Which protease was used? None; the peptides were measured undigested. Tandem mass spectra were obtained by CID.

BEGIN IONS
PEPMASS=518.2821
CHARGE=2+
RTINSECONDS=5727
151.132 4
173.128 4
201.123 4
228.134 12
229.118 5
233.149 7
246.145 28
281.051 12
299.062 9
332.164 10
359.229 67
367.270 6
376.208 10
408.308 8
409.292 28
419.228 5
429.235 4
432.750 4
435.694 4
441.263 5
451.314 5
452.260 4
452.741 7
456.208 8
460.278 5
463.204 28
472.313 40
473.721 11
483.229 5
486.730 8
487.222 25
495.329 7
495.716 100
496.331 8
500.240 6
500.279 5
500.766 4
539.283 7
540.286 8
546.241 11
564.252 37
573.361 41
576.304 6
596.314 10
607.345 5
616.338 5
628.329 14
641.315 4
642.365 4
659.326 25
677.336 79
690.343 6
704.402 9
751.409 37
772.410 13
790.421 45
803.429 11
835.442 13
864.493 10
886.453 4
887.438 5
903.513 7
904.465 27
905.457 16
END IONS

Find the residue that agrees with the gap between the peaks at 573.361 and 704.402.
gap=131.041; residue=methionine (M); residue mass=131.040

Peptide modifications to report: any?
No modifications to list.

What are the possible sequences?
- SLMMTIINL - almost certain

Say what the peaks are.
173.128: a2 | 201.123: b2 | 228.134: y2-H2O | 229.118: y2-NH3 | 246.145: y2 | 332.164: b3 | 359.229: y3 | 463.204: b4 | 472.313: y4 | 546.241: b5-H2O | 564.252: b5 | 573.361: y5 | 659.326: b6-H2O | 677.336: b6 | 704.402: y6 | 772.410: b7-H2O | 790.421: b7 | 835.442: y7 | 886.453: b8-H2O | 887.438: b8-NH3 | 904.465: b8

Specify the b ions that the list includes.
b2, b3, b4, b5, b6, b7 and b8.

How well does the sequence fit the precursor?
The calculated m/z comes out at 518.2825, for an error of -0.8 ppm.